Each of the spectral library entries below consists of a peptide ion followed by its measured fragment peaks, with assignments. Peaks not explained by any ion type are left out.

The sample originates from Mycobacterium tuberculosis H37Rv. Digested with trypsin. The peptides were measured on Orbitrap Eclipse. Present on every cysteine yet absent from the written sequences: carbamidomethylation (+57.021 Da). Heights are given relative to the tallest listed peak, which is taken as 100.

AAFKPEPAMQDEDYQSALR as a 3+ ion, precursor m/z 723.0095
115.0866 | 9 <a2>
120.0809 | 29 <imm F>
136.0757 | 21 <imm Y>
169.0973 | 10 <internal PA>
175.1194 | 29 <y1>
227.1020 | 10 <internal PE>
260.1070 | 9 <internal MQ>
276.1713 | 22 <internal FK>
288.2028 | 9 <y2>
359.2409 | 17 <y3>
360.1052 | 9 <internal DED>
375.1337 | 10 <internal MQD>
395.1927 | 17 <internal PEPA>
446.2744 | 45 <y4>
557.3024 | 10 <y5-NH3>
574.3315 | 43 <y5>
603.7758 | 17 <y10-H2O++>
644.3430 | 44 <b6>
737.3959 | 65 <y6>
784.4418 | 9 <a8>
812.4340 | 100 <b8>
852.4244 | 61 <y7>
943.4680 | 33 <b9>
963.4477 | 13 <y8-H2O>
981.4667 | 58 <y8>
1096.4926 | 88 <y9>
1207.5305 | 35 <y10-NH3>
1224.5521 | 34 <y10>
Conf.: 99%

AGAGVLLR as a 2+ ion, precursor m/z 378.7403
129.0658 | 12 <b2>
158.0923 | 22 <y1-NH3>
175.1190 | 100 <y1>
182.0925 | 15 <b3-H2O>
271.1769 | 35 <y2-NH3>
288.2033 | 45 <y2>
369.7348 | 14 <p-H2O++>
384.2614 | 13 <y3-NH3>
401.2874 | 64 <y3>
500.3554 | 7 <y4>
557.3770 | 66 <y5>
628.4135 | 22 <y6>
685.4345 | 18 <y7>
Conf.: 85%
Lower-ranked matches: QAVIGLR, probability 10%

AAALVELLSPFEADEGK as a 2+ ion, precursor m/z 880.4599
120.0808 | 8 <imm F>
143.0810 | 10 <b2>
204.1343 | 11 <y2>
214.1189 | 49 <b3>
229.1183 | 9 <internal VE>
299.2085 | 24 <a4>
327.2037 | 38 <b4>
342.2045 | 11 <internal LVE>
355.2332 | 13 <internal AALV>
398.2768 | 10 <a5>
426.2716 | 10 <b5>
448.2072 | 17 <y4>
519.2435 | 25 <y5>
555.3157 | 27 <b6>
560.2346 | 17 <internal PFEAD>
648.2869 | 17 <y6>
668.4023 | 19 <b7>
689.2744 | 8 <internal PFEADE>
892.4066 | 80 <y8>
979.4383 | 100 <y9>
1092.5212 | 54 <y10>
1205.5992 | 30 <y11>
1334.6448 | 32 <y12>
1335.6511 | 33 <y12 iso1>
1433.7278 | 9 <y13>
Conf.: 99%